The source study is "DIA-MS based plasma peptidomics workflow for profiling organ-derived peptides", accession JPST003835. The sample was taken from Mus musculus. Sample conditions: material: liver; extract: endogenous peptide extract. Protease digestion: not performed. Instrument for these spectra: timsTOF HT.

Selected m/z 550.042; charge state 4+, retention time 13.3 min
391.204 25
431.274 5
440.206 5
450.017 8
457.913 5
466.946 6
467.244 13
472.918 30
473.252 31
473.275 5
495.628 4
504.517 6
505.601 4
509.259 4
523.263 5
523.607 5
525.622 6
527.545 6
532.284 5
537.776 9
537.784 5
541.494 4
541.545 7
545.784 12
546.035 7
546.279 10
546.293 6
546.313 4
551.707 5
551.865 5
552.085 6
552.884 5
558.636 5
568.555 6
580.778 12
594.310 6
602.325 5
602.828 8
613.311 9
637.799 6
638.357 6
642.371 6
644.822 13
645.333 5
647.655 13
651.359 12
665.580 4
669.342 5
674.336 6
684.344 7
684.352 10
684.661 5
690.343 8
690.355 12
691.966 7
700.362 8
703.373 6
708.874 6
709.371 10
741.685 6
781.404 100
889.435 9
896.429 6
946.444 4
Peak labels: 613.311 -> y5; 684.344 -> y6; 781.404 -> y7; 391.204 -> y7++; 896.429 -> y8; 647.655 -> y17+++; 690.343 -> y18+++; 509.259 -> b8++; 537.776 -> b9++; 651.359 -> b11++; 708.874 -> b12++; 472.918 -> b12+++; 703.373 -> b18+++; 440.206 -> y8-NH3++; 700.362 -> b12-NH3++; 545.784 -> precursor-NH3++++; 467.244 -> int(RYF); 473.252 -> b12+++ isotope; 546.035 -> precursor-NH3++++ isotope; 709.371 -> b12++ isotope
Top hit: KKNNRFNDGKVDPAGRYFA 99%
Calculated monoisotopic mass: 2196.1188 Da
Share of listed intensity explained: 54%
Backbone bonds with an ion: 9 of 18
Species: Mus musculus
Neutral mass: 2196.139 Da